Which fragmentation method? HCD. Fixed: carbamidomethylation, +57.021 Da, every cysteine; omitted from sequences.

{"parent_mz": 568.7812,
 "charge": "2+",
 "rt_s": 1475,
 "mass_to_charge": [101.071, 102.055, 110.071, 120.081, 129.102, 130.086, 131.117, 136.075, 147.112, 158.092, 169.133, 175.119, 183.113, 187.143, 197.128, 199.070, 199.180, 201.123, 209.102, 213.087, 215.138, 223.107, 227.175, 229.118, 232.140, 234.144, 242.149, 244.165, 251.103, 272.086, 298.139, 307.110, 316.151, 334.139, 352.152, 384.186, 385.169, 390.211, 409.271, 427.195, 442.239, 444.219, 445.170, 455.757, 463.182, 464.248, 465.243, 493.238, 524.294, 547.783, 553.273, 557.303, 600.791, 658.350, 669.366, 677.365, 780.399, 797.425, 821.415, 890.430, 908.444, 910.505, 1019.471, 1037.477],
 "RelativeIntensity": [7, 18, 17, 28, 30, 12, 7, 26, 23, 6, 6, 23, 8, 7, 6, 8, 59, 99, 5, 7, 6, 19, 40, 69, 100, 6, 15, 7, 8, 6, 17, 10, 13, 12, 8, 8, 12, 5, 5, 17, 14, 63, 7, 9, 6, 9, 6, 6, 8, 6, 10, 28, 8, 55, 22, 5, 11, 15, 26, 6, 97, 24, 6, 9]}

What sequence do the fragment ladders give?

The precursor appears at m/z 568.7812 with charge 2+; its neutral mass is 1135.548 Da.

y-ion ladder, read starting at the C-terminus, from H2O plus a proton (19.018):
y1 175.119: +156.101 = R
y2 232.140: +57.021 = G
y4 444.219: +212.079 = a gap that may be D + P (this step gives no order)
y5 557.303: +113.084 = L/I
y6 658.350: +101.047 = T
y7 821.415: +163.065 = Y
y8 908.444: +87.029 = S
Last y ion to whole peptide (MH+): 228.11 = a gap that may be D + L/I, or E + V, or M + P (this step gives no order)

b ions, from the N-terminus, starting at a proton (1.007):
b2 229.118: +228.111 = a gap that may be D + L/I, or E + V, or M + P (this step gives no order)
b3 316.151: +87.033 = S

Result: [gap 228.111]SYTL[gap 212.079]GR, incomplete where a mass is shown. L is written for L/I.

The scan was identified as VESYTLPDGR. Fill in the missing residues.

- VE: calculated 228.111, observed 228.111
- PD: calculated 212.080, observed 212.079
Whole peptide: calculated 1135.551 Da, measured 1135.548.

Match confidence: confident
Peaks accounted for: 175.12 is y1 +R, 232.14 is y2 +G, 444.22 is y4 +PD, 557.30 is y5 +L, 658.35 is y6 +T, 821.42 is y7 +Y, 908.44 is y8 +S, 229.12 is b2 +VE, 316.15 is b3 +S, 158.09 is y1-NH3, 427.20 is y4-NH3, 890.43 is y8-H2O, 1019.47 is y9-H2O, 298.14 is b3-H2O, 201.12 is a2, 187.14 is TL-CO internal, 197.13 is TL-H2O internal, 213.09 is PD internal, 215.14 is TL internal, 223.11 is SY-CO internal, 251.10 is SY internal, 334.14 is SYT-H2O internal, 352.15 is SYT internal, 102.06 is Imm-E, 136.08 is Imm-Y